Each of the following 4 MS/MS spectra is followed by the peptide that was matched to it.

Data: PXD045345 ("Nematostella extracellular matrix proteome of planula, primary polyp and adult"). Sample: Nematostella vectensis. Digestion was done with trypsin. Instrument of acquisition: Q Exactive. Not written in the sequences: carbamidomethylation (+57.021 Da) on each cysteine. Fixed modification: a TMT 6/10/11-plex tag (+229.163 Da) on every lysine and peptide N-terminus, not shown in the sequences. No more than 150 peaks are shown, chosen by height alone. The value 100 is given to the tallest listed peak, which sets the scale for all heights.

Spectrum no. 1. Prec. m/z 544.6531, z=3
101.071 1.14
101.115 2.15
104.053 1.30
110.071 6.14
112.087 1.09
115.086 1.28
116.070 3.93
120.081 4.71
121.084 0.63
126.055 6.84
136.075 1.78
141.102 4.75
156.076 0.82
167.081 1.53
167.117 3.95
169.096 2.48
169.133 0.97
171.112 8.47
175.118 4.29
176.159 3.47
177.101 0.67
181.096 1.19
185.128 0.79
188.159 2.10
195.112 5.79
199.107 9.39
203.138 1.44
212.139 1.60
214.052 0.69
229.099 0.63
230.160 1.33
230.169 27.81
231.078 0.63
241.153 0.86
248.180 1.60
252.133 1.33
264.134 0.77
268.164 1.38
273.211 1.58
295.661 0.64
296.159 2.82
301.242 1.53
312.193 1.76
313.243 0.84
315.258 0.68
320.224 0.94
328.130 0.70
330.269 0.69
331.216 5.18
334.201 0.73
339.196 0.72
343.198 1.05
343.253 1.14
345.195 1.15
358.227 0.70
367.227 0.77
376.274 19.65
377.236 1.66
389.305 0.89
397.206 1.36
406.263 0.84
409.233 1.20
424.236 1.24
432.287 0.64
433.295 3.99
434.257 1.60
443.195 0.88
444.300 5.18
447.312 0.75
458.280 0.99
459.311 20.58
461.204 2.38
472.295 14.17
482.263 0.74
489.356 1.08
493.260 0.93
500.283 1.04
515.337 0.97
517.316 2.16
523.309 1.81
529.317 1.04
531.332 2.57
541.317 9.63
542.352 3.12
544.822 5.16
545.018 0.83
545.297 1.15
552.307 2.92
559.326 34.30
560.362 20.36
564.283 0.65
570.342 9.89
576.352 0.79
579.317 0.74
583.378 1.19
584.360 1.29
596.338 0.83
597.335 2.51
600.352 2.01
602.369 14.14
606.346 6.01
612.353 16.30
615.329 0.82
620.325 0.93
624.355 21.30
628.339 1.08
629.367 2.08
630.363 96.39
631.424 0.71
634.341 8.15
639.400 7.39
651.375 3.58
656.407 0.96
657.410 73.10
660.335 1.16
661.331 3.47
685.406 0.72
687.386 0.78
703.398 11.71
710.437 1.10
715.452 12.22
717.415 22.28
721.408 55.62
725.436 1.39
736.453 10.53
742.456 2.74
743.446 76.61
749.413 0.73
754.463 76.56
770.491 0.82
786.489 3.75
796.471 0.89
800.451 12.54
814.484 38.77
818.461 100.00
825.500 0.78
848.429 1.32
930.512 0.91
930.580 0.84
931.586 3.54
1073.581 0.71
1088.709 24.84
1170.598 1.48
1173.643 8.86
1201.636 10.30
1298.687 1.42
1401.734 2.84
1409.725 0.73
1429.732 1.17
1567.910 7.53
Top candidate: EISALAPPTM[Oxidation]K
Confidence: 0.99
Marked peaks:
104.053  M immonium
141.102  int AP-CO
167.117  int PP-CO
169.096  int AP
171.112  int PT-CO
181.096  int PT-H2O
185.128  int AL
195.112  int PP
199.107  int PT
230.169  tag ion
296.159  int PPT
331.216  a1
343.198  int SALA
376.274  y1
443.195  int PPTM[Oxidation]
444.300  a2
459.311  y2-CH4SO
472.295  b2
523.309  y2
531.332  a3
541.317  b3-H2O
559.326  b3
560.362  y3-CH4SO
602.369  a4
606.346  y3-H2O
612.353  b4-H2O
624.355  y3
630.363  b4
657.410  y4-CH4SO
703.398  y4-H2O
715.452  a5
721.408  y4
725.436  b5-H2O
743.446  b5
754.463  y5-CH4SO
786.489  a6
796.471  b6-H2O
800.451  y5-H2O
814.484  b6
818.461  y5
825.500  y6-CH4SO

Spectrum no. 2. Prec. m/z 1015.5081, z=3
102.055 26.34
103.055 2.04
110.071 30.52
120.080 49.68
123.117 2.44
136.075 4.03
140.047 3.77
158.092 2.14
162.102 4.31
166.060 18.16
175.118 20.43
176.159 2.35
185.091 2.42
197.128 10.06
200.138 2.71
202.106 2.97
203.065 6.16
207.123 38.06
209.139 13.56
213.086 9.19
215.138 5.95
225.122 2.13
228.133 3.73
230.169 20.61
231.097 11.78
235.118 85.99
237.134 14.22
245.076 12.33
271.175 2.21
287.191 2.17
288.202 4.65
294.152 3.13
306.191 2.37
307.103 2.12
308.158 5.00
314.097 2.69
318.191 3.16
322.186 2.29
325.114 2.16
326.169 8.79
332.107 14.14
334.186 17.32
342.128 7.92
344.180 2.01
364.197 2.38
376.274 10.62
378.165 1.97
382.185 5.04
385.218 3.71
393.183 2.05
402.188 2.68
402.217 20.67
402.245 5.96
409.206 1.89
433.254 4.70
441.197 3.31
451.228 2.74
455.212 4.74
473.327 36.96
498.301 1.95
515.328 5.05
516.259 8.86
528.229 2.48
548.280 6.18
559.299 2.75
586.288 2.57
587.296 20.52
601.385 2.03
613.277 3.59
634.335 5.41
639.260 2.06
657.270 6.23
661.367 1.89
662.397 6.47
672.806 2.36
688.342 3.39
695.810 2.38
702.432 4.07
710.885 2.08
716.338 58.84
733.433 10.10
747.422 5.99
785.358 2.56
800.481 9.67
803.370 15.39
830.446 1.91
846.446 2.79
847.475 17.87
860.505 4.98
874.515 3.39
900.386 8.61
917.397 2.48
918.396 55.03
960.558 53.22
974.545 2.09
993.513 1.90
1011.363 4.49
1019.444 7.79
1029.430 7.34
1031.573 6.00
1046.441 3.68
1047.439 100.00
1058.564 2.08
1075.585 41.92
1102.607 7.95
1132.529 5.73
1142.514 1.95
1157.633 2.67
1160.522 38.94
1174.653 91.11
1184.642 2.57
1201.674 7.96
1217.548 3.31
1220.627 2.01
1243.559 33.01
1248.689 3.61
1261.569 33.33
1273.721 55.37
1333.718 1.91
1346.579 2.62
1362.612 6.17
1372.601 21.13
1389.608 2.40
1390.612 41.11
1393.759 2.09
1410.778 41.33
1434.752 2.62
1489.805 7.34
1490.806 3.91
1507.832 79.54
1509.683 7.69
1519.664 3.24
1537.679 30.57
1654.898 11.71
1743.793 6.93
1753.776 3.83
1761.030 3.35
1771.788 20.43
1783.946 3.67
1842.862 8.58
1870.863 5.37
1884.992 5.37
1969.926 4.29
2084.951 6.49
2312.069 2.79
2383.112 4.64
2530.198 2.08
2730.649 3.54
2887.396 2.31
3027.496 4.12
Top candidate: GDNAESDEITEFPHVVDLNAFLNIR
Confidence: 0.99
Marked peaks:
102.055  E immonium
110.071  H immonium
120.080  F immonium
158.092  y1-NH3
175.118  y1
197.128  int IT-H2O
200.138  int LN-CO
203.065  int SD
207.123  int PH-CO
209.139  int HV-CO
213.086  int TE-H2O
215.138  int IT
228.133  int LN
230.169  tag ion
231.097  int TE
235.118  int PH
237.134  int HV
245.076  int DE
271.175  y2-NH3
287.191  b1
288.202  y2
314.097  int ESD-H2O
326.169  int EIT-H2O
332.107  int ESD
334.186  int PHV
344.180  int EIT
378.165  int TEF
382.185  int FPH
385.218  y3-NH3
402.217  b2
402.245  y3
433.254  int PHVV
451.228  int HVVD
498.301  y4-NH3
515.328  y4
516.259  b3
548.280  int PHVVD
559.299  a4
587.296  b4
661.367  int PHVVDL
662.397  y5
688.342  a5
716.338  b5
733.433  y6
785.358  b6-H2O
803.370  b6
830.446  y7-NH3
847.475  y7
900.386  b7-H2O
918.396  b7
960.558  y8
1019.444  a8
1029.430  b8-H2O
1047.439  b8
1058.564  y9-NH3
1075.585  y9
1132.529  a9
1142.514  b9-H2O
1157.633  y10-NH3
1160.522  b9
1174.653  y10
1243.559  b10-H2O
1261.569  b10
1273.721  y11
1362.612  a11
1372.601  b11-H2O
1390.612  b11
1393.759  y12-NH3
1410.778  y12
1507.832  y13
1509.683  a12
1519.664  b12-H2O
1537.679  b12
1654.898  y14
1743.793  a14
1753.776  b14-H2O
1771.788  b14
1783.946  y15
1842.862  a15
1870.863  b15
1884.992  y16
1969.926  b16
2084.951  b17
2312.069  b19
2383.112  b20
2530.198  b21

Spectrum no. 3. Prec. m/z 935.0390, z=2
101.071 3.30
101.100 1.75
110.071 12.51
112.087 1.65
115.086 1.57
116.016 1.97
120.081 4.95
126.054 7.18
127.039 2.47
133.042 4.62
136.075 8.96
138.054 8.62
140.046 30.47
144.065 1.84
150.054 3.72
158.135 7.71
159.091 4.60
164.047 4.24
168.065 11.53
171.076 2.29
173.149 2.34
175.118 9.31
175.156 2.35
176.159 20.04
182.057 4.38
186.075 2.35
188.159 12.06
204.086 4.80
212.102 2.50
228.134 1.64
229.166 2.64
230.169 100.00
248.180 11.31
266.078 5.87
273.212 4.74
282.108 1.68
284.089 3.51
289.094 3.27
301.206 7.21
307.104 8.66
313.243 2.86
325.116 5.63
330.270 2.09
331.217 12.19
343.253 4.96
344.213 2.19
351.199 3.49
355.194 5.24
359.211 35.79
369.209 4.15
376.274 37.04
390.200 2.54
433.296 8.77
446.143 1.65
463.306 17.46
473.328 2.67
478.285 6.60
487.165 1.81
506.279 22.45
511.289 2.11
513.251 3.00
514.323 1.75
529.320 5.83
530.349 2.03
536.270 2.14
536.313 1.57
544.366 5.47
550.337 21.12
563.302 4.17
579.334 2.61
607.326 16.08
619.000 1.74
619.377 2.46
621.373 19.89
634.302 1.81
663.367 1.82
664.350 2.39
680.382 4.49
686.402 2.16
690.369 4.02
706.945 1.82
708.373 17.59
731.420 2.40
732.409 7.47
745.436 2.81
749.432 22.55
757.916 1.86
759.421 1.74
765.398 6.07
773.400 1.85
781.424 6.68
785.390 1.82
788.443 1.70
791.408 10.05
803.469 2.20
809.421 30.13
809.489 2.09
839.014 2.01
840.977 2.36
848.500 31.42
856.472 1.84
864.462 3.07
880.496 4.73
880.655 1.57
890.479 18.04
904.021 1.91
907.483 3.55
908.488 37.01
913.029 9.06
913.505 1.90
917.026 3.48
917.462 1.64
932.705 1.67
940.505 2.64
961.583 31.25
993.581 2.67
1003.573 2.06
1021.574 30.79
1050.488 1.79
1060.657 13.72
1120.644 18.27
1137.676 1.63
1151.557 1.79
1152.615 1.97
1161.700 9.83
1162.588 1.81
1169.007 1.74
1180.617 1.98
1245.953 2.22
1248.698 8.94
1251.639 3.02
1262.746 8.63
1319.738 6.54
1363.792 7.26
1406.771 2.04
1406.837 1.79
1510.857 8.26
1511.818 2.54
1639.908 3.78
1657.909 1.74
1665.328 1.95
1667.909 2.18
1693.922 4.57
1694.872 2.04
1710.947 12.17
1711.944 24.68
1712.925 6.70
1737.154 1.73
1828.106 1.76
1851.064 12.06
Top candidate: EFTTTVIVQASSK
Confidence: 0.99
Marked peaks:
101.071  Q immonium
120.081  F immonium
228.134  int VQ
230.169  tag ion
331.217  a1
359.211  b1
376.274  y1
463.306  y2
478.285  a2
506.279  b2
550.337  y3
579.334  a3
607.326  b3
621.373  y4
680.382  a4
690.369  b4-H2O
708.373  b4
731.420  y5-H2O
732.409  y5-NH3
749.432  y5
781.424  a5
791.408  b5-H2O
809.421  b5
848.500  y6
880.496  a6
890.479  b6-H2O
908.488  b6
961.583  y7
993.581  a7
1021.574  b7
1060.657  y8
1120.644  b8
1161.700  y9
1248.698  b9
1262.746  y10
1319.738  b10
1363.792  y11
1406.771  b11
1510.857  y12

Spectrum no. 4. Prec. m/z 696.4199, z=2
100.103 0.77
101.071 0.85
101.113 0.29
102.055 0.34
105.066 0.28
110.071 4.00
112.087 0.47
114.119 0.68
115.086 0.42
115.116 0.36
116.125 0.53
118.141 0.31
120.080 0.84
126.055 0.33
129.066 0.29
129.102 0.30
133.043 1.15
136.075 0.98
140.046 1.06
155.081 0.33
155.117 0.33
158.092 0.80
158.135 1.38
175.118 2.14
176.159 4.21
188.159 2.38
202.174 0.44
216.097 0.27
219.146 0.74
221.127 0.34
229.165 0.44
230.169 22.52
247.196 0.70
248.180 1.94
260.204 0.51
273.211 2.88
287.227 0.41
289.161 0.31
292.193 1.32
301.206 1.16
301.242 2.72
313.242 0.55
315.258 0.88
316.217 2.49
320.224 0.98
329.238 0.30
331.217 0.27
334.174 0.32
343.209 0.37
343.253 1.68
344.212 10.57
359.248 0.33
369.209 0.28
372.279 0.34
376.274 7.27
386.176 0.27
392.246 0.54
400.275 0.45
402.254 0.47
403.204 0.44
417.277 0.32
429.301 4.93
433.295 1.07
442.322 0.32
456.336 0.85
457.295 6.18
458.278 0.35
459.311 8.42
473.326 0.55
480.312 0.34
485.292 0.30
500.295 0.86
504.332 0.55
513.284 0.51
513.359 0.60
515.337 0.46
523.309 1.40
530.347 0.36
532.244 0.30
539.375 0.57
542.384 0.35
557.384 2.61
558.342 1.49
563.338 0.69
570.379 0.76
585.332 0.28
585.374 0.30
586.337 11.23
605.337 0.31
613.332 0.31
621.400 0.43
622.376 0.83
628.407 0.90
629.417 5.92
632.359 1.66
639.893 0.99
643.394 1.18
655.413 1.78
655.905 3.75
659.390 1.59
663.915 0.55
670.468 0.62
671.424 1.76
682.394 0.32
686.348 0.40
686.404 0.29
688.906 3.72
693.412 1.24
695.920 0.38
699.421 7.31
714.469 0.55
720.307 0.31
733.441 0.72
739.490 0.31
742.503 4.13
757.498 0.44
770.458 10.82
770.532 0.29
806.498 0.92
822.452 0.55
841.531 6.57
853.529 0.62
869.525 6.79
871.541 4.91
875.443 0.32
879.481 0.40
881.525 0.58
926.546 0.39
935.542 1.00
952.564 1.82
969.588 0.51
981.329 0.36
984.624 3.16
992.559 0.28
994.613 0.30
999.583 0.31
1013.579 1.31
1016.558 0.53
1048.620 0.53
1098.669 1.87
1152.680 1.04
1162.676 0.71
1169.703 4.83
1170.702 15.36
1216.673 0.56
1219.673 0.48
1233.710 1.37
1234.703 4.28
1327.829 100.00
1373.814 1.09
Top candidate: NIELAVM[Oxidation]K
Confidence: 0.99
Marked peaks:
102.055  E immonium
230.169  tag ion
316.217  a1
344.212  b1
359.248  y1-NH3
376.274  y1
429.301  a2
457.295  b2
459.311  y2-CH4SO
523.309  y2
558.342  a3
586.337  b3
622.376  y3
629.417  y4-CH4SO
671.424  a4
682.394  b4-NH3
693.412  y4
699.421  b4
742.503  y5-CH4SO
770.458  b5
806.498  y5
841.531  a6
869.525  b6
871.541  y6-CH4SO
935.542  y6
952.564  b7-CH4SO
984.624  y7-CH4SO
1016.558  b7
1048.620  y7